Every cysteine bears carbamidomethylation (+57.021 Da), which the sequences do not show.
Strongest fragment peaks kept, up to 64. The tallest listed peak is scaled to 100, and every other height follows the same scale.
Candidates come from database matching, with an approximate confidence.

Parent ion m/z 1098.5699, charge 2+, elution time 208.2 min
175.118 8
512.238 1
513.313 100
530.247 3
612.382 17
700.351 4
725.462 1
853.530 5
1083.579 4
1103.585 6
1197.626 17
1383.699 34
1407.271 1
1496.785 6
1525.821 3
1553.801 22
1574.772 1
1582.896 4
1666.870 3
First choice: ITAEDLGLWNDDQIVPLQR
Confidence: very strong
PTMs: none; Molecular formula: C97H154N26O32; Theoretical neutral mass: 2195.1222 Da; Mass error: +1.4 ppm; Intensity explained: 94%; Bond coverage: 11 of 18; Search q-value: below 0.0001; Protein match: Xenobiotic reductase (PP_1478, Q88MU0); Measured neutral mass: 2195.125 Da; Stretches of unproven order: I1-D5, P16-Q18
Marked peaks:
175.118 8 y1
512.238 1 b5-18
513.313 100 y4
530.247 3 b5
612.382 17 y5
700.351 4 b7
725.462 1 y6
853.530 5 y7
1083.579 4 y9
1103.585 6 unknown
1197.626 17 y10
1383.699 34 y11
1407.271 1 unknown
1496.785 6 y12
1525.821 3 unknown
1553.801 22 y13
1574.772 1 unknown
1582.896 4 unknown
1666.870 3 y14

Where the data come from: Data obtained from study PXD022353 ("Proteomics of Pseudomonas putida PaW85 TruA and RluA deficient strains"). The sample comes from Pseudomonas putida KT2440. Recorded for this sample: strain: PaW85 (KT2440 isogenic); material: whole cells; genotype: rluA deletion; medium: M9 glucose + casamino acids; time: mid-log phase. The enzyme used for digestion was trypsin. The mass spectrometer used for acquisition was LTQ Orbitrap XL.